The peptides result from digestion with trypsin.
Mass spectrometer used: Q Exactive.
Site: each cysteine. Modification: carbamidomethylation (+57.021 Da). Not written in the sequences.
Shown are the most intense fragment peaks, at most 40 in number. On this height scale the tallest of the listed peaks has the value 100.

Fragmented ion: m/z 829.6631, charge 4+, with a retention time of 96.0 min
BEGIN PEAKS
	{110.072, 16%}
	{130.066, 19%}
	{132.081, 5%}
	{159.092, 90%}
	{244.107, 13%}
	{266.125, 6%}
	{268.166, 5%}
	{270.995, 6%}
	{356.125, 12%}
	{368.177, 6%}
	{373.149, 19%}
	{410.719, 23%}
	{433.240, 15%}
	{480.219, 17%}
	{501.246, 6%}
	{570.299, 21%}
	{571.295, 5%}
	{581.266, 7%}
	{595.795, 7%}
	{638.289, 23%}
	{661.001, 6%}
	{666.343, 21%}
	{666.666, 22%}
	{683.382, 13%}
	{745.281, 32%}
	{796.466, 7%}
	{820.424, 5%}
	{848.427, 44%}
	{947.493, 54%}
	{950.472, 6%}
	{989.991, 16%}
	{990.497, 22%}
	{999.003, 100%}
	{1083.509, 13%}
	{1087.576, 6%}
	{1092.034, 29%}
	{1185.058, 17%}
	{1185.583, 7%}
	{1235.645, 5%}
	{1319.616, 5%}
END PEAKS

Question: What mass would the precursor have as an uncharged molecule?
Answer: 3314.623 Da; that is (m/z − 1.00728) times 4.

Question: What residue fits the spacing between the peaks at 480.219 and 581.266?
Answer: Subtraction gives 101.047, which matches the residue mass of threonine (T) (101.048).

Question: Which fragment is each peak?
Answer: y4 at 433.240; y5 at 570.299; y6 at 683.382; y7 at 796.466; y9 at 1087.576; y17++ at 950.472; y18++ at 999.003; y18+++ at 666.343; y20++ at 1092.034; y21++ at 1185.058; b4 at 480.219; b5 at 581.266; b6 at 638.289; b7++ at 368.177; b8 at 848.427; b9 at 947.493; b11++ at 595.795; y18-H2O++ at 989.991; y18-NH3++ at 990.497; y20-NH3++ at 1083.509; a8 at 820.424; int. WG at 244.107; int. HQ at 266.125; int. GPI at 268.166; int. WGE at 373.149; imm H at 110.072; imm W at 159.092

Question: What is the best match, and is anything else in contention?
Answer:
1. VDHQTGPIVWGEPGTNGQHAFYQLIHQGTK	0.99

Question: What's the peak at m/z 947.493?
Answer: The ion b9 accounts for m/z 947.493: the first 9 residues (VDHQTGPIV), charge 1+.

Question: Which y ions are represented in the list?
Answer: y4, y5, y6, y7, y9, y17, y18, y20 and y21.